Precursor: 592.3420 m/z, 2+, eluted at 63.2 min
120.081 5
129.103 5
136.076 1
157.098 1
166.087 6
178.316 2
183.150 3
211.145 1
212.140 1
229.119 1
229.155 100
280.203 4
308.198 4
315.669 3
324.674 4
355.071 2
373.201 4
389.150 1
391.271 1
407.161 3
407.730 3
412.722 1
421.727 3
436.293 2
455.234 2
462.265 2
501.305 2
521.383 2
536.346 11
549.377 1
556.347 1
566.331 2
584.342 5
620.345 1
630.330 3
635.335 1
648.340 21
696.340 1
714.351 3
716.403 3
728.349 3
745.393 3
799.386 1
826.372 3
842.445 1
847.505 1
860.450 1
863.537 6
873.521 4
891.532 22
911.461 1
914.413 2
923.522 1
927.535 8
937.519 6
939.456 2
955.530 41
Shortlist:
- KITGTM(+15.99)PPLPL - very strong
Error: +1.0 ppm
Explained intensity: 76%
Bonds covered: 5 of 10
Taxon: Homo sapiens
Measured neutral mass: 1182.669 Da
Stretches of unproven order: K1-T5, P10-L11
Identified fragments:
229.155: y2
955.530: b9
891.532: b9-CH4SO
648.340: b6
536.346: y5
927.535: a9
937.519: b9-H2O
584.342: b6-CH4SO
373.201: b7(2+)
324.674: b6(2+)
308.198: PPL internal
407.161: TGTM(+15.99) internal
315.669: b6-H2O(2+)
421.727: b8(2+)
745.393: b7
630.330: b6-H2O
501.305: b5
455.234: M(+15.99)PPL internal
842.445: b8
620.345: a6
412.722: b8-H2O(2+)
211.145: y2-H2O

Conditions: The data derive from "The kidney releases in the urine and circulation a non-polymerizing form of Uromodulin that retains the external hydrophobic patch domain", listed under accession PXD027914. Sample origin: Homo sapiens. Immunoprecipitation with anti-THP+EHP antibody; urea denaturation, TCEP reduction, chloroacetamide alkylation, PNGase F deglycosylation, trypsin/LysC or chymotrypsin digestion, C18 cleanup; Orbitrap Fusion Lumos (CID or EThcD) or Exploris 480 with FAIMS. Digestion enzyme: chymotrypsin. Precursor fragmentation: HCD.